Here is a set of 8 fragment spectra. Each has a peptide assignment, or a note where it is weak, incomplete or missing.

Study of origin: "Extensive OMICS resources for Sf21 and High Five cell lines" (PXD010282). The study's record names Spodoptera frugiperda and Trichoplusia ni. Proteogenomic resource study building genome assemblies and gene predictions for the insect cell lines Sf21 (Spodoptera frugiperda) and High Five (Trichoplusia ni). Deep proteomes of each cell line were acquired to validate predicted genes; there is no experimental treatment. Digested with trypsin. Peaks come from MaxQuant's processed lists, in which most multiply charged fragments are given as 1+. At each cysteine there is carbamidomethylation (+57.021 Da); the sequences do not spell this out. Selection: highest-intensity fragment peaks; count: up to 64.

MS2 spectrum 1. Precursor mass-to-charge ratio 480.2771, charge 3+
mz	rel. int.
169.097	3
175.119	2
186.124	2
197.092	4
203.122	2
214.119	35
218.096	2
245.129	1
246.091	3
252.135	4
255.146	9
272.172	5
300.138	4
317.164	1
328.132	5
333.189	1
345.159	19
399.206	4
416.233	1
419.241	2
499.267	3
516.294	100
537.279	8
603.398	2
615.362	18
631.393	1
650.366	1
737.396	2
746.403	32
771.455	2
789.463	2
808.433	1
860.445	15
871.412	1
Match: PILHGLASLGFSAR, probability 90%
Explained peaks: y1 at 175.119, y3 at 333.189, y5 at 537.279, a6 at 603.398, b6 at 631.393, y6 at 650.366, y7 at 737.396, b8-H2O at 771.455, b8 at 789.463, y8 at 808.433

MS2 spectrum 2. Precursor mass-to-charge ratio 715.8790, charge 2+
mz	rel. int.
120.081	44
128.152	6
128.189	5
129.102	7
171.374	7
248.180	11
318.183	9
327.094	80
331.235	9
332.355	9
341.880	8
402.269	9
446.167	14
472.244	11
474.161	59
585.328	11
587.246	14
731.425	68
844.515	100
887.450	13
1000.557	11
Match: N[Ammonia-loss]NDFLISEIAALK, probability 35%; NN[Ammonia-loss]DFLISEIAALK, probability 35%; something unlisted, probability 30%
Explained peaks (first sequence): imm F at 120.081, y1-H2O at 129.102, b3 at 327.094, y3 at 331.235, y4 at 402.269, a4 at 446.167, b4 at 474.161, b5 at 587.246, y7 at 731.425, y8 at 844.515

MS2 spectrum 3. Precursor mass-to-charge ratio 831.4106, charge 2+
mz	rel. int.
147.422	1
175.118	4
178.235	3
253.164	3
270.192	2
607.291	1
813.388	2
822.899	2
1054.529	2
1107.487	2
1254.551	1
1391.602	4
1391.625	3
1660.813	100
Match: LRHFEELEATMER isolated at M+1, probability 90%
Explained peaks: y1 at 175.118, b2-NH3 at 253.164, b2 at 270.192, y5 at 607.291, b8 at 1054.529, y9 at 1107.487, y10 at 1254.551, y11 at 1391.625, p at 1660.813

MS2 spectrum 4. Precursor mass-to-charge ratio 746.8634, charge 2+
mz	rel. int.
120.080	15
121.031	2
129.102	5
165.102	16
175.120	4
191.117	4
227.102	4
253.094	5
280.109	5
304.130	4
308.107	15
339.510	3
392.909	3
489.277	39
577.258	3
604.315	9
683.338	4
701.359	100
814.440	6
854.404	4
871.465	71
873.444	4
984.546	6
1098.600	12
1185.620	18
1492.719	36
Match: FCSNLGLPN[Deamidated]SVQR, probability 98%
Explained peaks: imm F at 120.080, y1 at 175.120, a2 at 280.109, b2 at 308.107, y4 at 489.277, y5 at 604.315, y6-H2O at 683.338, y6 at 701.359, y7 at 814.440, y8 at 871.465, y9 at 984.546, y10 at 1098.600, y11 at 1185.620, p at 1492.719

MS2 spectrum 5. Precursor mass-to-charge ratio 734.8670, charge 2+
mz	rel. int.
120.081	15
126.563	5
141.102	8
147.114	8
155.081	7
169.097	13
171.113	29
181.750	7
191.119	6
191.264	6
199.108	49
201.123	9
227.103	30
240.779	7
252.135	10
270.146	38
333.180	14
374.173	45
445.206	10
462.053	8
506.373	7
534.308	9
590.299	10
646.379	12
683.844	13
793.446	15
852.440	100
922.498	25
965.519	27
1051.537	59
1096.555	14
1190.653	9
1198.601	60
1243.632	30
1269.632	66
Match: TPAFEEFLSLGEK isolated at M+1, probability 90%
Explained peaks: imm F at 120.081, internal PA-CO at 141.102, y1 at 147.114, internal PA at 169.097, a2 at 171.113, b2 at 199.108, internal LS at 201.123, b3-H2O at 252.135, b3 at 270.146, y3 at 333.180, internal PAFE at 445.206, y6 at 646.379, y12(2+) at 683.844, y7 at 793.446, y8 at 922.498, y9 at 1051.537, y10 at 1198.601, y11 at 1269.632

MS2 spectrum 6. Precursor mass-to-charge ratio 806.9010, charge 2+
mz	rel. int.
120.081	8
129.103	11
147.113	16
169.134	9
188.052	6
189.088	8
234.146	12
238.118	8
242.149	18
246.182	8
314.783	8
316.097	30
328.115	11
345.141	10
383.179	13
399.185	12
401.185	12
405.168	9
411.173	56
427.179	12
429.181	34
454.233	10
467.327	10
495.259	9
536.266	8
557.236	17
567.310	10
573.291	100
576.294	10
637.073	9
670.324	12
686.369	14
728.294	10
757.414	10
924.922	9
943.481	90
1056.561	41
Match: MN[Ammonia-loss]SIQLGEALPDDVK, probability 70%; something unlisted, probability 30%
Explained peaks: y1-H2O at 129.103, y1 at 147.113, internal IQ at 242.149, y2 at 246.182, b3 at 316.097, internal PDD at 328.115, a4 at 401.185, b4-H2O at 411.173, b4 at 429.181, b5 at 557.236, y5 at 573.291, b6 at 670.324, y6 at 686.369, y7 at 757.414, y9 at 943.481, y10 at 1056.561

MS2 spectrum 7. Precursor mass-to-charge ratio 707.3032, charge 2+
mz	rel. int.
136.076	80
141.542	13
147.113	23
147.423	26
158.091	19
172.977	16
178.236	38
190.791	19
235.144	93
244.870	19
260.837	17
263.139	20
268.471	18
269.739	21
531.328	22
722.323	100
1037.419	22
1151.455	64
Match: YVNAEDPN[Deamidated]MTMK, probability 65%; something unlisted, probability 35%
Explained peaks: imm Y at 136.076, y1 at 147.113, a2 at 235.144, b2 at 263.139, y6 at 722.323, y9 at 1037.419, y10 at 1151.455

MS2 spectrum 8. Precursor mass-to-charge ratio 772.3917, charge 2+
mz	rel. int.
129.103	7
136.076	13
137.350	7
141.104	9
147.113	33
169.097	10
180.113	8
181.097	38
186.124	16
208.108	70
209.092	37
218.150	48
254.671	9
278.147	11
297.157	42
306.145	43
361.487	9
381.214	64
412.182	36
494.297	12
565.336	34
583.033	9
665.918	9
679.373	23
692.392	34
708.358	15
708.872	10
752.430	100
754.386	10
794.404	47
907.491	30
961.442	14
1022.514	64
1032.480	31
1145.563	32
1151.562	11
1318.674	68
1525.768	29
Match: QPPAQDLN[Deamidated]NAIYAK, probability 90%; QPPAQDLNN[Deamidated]AIYAK, probability 10%
Explained peaks (first sequence): y1-H2O at 129.103, imm Y at 136.076, internal PA-CO at 141.104, y1 at 147.113, internal PA at 169.097, b2-H2O at 208.108, b2-NH3 at 209.092, y2 at 218.150, internal PAQ at 297.157, b3-NH3 at 306.145, y3 at 381.214, internal PAQD at 412.182, y4 at 494.297, y5 at 565.336, y6 at 679.373, y13(2+) at 708.358, y7 at 794.404, y8 at 907.491, b9-H2O at 961.442, y9 at 1022.514, b10-H2O at 1032.480, b11-H2O at 1145.563, y12 at 1318.674